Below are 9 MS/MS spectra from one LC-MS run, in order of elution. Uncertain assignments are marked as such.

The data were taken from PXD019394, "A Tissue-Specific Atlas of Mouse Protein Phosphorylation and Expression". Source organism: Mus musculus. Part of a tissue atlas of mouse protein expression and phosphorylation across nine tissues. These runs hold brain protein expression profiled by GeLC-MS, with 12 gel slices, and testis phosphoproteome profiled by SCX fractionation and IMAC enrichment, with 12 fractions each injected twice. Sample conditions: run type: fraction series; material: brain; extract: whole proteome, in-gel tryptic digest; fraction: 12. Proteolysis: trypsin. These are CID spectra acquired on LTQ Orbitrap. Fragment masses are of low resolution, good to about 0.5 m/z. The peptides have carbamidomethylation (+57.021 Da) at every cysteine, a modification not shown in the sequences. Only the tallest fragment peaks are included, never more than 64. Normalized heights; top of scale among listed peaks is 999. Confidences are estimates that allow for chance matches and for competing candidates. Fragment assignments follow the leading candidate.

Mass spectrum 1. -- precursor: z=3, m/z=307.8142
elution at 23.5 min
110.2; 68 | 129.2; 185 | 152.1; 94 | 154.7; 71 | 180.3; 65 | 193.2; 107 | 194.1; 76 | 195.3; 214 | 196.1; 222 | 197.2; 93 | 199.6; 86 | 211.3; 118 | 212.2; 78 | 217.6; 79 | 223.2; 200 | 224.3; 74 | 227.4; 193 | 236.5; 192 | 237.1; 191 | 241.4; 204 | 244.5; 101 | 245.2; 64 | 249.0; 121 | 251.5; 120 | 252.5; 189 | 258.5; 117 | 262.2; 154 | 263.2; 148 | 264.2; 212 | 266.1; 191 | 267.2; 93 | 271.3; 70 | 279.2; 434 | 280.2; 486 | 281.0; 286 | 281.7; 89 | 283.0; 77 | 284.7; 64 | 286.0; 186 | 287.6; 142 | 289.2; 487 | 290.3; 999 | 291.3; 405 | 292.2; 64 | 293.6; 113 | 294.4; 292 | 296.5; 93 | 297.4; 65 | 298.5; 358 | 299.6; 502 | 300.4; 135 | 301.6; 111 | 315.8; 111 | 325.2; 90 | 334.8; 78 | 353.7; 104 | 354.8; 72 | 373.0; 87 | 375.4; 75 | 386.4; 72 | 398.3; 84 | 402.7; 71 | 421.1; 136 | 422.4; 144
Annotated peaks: none
Best candidate: no confident match

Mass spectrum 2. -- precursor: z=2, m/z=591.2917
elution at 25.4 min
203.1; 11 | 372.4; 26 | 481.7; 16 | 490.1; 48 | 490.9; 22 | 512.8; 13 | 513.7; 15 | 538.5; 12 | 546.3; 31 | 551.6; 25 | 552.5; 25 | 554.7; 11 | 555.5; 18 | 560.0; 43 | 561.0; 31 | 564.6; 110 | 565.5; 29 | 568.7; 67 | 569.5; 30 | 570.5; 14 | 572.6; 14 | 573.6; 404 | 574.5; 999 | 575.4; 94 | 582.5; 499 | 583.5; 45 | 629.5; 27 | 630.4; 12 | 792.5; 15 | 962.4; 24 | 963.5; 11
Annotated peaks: none
Best candidate: not identified

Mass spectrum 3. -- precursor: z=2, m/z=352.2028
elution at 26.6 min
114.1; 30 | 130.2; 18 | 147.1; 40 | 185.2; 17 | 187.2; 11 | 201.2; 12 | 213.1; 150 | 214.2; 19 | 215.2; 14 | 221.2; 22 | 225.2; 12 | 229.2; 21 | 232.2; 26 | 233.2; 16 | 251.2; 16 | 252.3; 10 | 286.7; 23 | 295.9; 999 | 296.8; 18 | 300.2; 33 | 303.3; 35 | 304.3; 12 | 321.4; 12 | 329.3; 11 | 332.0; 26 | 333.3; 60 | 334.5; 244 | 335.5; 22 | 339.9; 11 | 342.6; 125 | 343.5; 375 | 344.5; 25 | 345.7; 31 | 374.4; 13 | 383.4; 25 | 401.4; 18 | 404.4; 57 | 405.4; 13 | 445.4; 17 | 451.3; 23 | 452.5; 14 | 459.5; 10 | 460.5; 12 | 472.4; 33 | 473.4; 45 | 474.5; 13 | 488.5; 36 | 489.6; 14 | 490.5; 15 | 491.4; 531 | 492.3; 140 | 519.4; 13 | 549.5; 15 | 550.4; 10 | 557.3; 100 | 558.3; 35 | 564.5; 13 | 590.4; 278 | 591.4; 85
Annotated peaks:
* 147.1 = y1 +K
* 303.3 = y3 +GV
* 404.4 = y4 +T
* 491.4 = y5 +S
* 590.4 = y6 +V
* 295.9 = y6(2+)
* 114.1 = b1 +[Acetyl]-A
* 213.1 = b2 +V
* 300.2 = b3 +S
* 557.3 = b6 +TGV
* 229.2 = y2-NH3
* 343.5 = precursor-H2O(2+)
* 405.4 = y4 isotope
* 492.3 = y5 isotope
* 558.3 = b6 isotope
* 591.4 = y6 isotope
Best candidate: [Acetyl]-AVSTGVK
Conf.: 0.70
Lower-ranked matches: another sequence or form (prob. 0.30)

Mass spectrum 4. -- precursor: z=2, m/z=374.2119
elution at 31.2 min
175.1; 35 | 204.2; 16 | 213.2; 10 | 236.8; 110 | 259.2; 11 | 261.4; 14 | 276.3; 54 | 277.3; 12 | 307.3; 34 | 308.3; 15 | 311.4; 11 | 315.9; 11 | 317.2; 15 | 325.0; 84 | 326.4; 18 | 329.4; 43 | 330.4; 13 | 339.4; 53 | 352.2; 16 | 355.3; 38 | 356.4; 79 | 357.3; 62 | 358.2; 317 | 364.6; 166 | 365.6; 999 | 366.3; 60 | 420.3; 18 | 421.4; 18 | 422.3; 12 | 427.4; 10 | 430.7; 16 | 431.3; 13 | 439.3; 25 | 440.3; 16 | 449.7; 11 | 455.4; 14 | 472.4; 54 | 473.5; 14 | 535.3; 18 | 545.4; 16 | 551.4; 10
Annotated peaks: none
Best candidate: no peptide assigned

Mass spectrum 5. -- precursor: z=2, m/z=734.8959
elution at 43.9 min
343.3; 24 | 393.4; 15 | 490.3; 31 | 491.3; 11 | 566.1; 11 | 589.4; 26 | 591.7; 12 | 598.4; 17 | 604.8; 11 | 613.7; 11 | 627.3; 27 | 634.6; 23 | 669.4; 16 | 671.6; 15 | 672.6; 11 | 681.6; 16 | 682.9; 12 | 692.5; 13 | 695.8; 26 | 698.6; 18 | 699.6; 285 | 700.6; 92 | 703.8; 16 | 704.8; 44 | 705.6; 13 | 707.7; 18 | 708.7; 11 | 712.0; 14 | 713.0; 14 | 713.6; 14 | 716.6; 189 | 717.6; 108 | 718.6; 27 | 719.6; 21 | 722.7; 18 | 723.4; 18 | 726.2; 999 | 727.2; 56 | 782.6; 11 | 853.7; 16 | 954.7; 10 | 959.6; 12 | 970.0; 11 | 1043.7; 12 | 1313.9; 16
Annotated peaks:
* 726.2 = precursor-H2O(2+)
Best candidate: IRRGDAMAYFLR
Conf.: 0.55
Lower-ranked matches: another sequence or form (prob. 0.45)

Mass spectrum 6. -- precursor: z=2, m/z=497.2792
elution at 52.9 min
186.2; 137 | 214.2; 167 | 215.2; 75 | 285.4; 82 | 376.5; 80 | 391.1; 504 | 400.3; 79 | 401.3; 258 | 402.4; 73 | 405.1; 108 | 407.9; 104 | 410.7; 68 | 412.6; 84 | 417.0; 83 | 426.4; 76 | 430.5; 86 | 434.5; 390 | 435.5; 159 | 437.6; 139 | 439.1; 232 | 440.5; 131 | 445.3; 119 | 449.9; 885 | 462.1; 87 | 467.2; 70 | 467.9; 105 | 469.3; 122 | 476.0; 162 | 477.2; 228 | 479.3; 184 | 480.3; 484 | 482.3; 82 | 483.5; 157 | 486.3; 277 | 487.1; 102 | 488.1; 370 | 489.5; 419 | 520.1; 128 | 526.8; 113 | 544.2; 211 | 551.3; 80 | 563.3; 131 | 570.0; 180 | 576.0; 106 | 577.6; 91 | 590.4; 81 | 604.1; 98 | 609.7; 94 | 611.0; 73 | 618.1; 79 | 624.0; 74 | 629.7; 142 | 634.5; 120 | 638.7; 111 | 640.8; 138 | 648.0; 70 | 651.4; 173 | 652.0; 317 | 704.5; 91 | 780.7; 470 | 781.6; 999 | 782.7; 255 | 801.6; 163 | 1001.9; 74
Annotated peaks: none
Best candidate: none found

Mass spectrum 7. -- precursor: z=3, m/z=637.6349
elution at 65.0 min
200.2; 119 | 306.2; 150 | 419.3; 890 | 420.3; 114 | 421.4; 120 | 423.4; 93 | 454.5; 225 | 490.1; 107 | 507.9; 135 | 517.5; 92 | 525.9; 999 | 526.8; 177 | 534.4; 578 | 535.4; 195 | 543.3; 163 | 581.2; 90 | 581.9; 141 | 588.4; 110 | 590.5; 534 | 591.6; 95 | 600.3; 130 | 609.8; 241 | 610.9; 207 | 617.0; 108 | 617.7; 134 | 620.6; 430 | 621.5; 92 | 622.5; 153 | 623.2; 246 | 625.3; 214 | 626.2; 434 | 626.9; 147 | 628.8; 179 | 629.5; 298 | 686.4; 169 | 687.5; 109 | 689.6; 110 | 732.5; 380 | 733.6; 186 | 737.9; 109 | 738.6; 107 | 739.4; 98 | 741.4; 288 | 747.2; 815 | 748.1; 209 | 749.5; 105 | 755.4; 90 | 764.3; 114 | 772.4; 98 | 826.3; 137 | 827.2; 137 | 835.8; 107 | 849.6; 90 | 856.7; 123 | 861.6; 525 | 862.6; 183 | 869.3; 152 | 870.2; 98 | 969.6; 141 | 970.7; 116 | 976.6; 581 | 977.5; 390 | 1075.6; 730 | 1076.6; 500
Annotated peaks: none
Best candidate: none found

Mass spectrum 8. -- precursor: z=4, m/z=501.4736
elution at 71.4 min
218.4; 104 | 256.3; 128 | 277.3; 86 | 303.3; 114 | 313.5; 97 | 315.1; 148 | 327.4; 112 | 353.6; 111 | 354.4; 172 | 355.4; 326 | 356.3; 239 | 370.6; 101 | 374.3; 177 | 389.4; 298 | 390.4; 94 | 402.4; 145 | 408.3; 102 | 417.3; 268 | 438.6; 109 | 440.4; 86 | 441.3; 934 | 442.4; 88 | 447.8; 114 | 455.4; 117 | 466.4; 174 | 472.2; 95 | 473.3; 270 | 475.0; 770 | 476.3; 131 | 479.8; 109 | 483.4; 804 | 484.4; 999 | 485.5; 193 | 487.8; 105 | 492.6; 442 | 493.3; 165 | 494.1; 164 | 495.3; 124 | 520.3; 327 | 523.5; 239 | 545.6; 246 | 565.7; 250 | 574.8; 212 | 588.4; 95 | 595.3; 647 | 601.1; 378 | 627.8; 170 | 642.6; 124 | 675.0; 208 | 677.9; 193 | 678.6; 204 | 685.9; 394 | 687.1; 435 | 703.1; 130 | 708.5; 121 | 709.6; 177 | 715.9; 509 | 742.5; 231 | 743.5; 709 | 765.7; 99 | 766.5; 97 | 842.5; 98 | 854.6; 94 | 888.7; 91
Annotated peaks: none
Best candidate: no confident match

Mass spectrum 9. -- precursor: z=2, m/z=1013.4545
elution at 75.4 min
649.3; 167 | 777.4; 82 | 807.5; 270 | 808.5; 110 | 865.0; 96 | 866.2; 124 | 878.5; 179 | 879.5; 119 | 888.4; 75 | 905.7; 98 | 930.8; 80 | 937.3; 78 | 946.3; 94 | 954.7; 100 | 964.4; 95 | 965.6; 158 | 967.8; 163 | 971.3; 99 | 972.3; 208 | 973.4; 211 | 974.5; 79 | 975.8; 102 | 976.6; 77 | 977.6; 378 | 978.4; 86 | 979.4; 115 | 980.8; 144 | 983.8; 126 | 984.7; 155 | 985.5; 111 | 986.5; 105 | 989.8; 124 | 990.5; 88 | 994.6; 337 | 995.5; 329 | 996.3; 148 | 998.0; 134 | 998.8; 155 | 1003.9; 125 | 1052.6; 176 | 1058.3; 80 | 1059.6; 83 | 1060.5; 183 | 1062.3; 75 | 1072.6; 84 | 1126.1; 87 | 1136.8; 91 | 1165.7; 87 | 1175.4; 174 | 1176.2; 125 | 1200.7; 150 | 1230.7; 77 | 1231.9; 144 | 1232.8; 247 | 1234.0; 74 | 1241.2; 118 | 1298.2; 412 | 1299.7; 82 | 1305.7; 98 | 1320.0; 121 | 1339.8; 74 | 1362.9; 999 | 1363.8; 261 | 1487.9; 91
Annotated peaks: none
Best candidate: no confident match